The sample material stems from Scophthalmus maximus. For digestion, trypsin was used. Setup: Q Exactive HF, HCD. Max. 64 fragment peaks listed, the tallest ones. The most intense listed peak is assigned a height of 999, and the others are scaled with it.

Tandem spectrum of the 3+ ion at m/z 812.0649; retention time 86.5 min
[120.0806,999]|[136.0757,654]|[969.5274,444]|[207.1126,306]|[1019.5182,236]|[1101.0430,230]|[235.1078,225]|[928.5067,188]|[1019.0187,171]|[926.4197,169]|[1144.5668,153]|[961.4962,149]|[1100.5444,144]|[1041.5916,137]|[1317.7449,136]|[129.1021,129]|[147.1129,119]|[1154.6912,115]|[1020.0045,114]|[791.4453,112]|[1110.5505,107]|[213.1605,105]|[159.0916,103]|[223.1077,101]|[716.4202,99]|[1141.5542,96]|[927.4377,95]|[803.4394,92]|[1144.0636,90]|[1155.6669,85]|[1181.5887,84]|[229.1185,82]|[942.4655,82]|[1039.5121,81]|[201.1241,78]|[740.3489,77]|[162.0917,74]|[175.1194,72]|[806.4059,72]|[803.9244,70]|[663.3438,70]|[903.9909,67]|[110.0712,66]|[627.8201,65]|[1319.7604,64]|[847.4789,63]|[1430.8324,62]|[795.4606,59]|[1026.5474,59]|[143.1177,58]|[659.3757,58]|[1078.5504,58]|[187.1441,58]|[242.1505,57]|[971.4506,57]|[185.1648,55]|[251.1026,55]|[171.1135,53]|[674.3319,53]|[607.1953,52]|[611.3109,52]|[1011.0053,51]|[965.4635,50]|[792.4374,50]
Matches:
- FSYDDDNFLYLLHTISETLK: 0.99
PTMs: none; Formula: C113H164N24O36; Calculated mass: 2433.1740 Da; Error: -0.5 ppm; Share of listed intensity explained: 60%
Fragment matches:
ion	m/z
immonium F	120.0806
immonium Y	136.0757
a2	207.1126
y17^2+ isotope	1019.5182
y18^2+ isotope	1101.0430
b2	235.1078
y8	928.5067
y17^2+	1019.0187
y19^2+ isotope	1144.5668
y16^2+	961.4962
y18^2+	1100.5444
y9	1041.5916
y11	1317.7449
y1-H2O	129.1021
y1	147.1129
y10	1154.6912
y7	791.4453
int. SY-CO	223.1077
y19^2+	1144.0636
int. IS	201.1241
p-NH3^3+	806.4059
y15^2+	903.9909
immonium H	110.0712
y12	1430.8324
y11^2+	659.3757
int. SY	251.1026